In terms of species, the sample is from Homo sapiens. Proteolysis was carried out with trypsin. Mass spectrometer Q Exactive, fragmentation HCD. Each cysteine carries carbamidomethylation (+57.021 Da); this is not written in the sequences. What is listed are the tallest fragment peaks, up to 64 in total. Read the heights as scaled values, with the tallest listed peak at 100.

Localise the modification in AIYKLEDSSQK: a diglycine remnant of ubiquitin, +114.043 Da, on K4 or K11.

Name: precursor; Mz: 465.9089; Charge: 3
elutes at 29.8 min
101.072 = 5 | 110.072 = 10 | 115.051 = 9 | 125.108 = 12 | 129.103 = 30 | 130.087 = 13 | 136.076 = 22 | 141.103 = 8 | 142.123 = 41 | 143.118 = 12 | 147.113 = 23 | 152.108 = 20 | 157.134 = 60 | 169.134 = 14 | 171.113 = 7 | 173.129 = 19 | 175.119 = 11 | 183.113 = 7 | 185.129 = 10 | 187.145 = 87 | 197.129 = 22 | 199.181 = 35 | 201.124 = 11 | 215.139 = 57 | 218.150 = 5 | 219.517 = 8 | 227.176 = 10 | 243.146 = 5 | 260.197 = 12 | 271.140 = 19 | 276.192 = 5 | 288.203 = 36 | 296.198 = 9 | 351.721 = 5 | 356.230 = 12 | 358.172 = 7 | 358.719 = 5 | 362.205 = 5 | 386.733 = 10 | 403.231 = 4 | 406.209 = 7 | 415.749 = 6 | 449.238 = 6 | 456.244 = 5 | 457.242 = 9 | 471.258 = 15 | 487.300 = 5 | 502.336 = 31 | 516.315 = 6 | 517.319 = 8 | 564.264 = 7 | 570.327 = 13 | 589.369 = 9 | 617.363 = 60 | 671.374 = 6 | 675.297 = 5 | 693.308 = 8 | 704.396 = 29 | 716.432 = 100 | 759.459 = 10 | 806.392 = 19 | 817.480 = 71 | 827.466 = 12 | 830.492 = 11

K4 bears the modification, and the peptide is AIYK(gg)LEDSSQK. The evidence from y1+ at 147.113, y6+ at 693.308 and y7+ at 806.392 fits K4 and not K11.

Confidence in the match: confident, 99%
Matched peaks: y1+ = 147.11 | y3+ = 362.21 | y4+ = 449.24 | y5+ = 564.26 | y6+ = 693.31 | y7+ = 806.39 | b2+ = 185.13 | y1-H2O+ = 129.10 | y1-NH3+ = 130.09 | y6-H2O+ = 675.30 | a2+ = 157.13 | imm Q = 101.07 | imm Y = 136.08